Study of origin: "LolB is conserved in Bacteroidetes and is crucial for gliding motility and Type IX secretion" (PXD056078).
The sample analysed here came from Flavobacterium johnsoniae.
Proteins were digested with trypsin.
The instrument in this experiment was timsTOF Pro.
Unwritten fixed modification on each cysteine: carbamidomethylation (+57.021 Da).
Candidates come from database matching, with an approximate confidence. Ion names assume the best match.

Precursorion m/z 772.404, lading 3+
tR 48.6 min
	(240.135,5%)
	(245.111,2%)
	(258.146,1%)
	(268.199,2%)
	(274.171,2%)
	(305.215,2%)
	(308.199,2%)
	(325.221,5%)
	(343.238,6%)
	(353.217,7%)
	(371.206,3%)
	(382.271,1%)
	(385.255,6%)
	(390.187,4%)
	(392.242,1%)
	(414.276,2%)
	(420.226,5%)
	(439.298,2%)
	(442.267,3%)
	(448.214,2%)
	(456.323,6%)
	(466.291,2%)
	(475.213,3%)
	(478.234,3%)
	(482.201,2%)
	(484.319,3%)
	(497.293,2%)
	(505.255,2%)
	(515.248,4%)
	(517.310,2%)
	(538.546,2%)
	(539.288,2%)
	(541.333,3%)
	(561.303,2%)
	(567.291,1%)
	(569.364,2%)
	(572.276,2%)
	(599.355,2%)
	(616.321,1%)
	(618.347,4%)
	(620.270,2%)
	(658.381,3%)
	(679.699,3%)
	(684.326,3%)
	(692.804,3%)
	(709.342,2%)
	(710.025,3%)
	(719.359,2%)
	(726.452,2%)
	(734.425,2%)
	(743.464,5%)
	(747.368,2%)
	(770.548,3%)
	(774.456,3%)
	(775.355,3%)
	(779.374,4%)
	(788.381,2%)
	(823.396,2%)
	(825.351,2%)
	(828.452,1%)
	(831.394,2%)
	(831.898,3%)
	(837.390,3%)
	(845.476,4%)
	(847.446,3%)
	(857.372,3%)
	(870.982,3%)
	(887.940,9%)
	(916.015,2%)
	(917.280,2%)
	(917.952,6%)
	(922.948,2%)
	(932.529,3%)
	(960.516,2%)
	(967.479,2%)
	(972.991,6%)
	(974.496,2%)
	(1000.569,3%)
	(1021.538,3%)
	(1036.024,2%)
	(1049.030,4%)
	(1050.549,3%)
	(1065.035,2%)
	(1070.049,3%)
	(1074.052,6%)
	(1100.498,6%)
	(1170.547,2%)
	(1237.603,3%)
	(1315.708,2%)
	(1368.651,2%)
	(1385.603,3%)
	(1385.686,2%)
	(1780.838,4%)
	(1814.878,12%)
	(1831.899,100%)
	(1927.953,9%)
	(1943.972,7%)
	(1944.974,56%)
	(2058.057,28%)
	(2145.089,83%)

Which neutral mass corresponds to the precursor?
The value is 2314.190 Da, the product of (m/z − 1.00728) and 3.

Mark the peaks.
* 505.255 = y4
* 618.347 = y5
* 845.476 = y7
* 960.516 = y8
* 1237.603 = y10
* 831.394 = y13^2+
* 887.940 = y14^2+
* 1831.899 = y15
* 1944.974 = y16
* 972.991 = y16^2+
* 2058.057 = y17
* 2145.089 = y18
* 258.146 = b3
* 484.319 = b5
* 541.333 = b6
* 245.111 = y2-NH3
* 828.452 = y7-NH3
* 684.326 = y11-NH3^2+
* 1814.878 = y15-NH3
* 1927.953 = y16-NH3
* 240.135 = b3-H2O
* 353.217 = b4-H2O
* 831.898 = y13^2+ isotope

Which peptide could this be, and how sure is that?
{"AVSLIGINYFNYDQVIDKDK": "99%"}

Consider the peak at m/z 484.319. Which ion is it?
m/z 484.319 is identified as b5, representing the first 5 residues (AVSLI), charge 1+.

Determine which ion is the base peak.
mz=1831.899; ion=y15; description=the last 15 residues (GINYFNYDQVIDKDK), charge 1+

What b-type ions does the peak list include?
b3, b5 and b6.

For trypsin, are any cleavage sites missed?
1 altogether: after K18.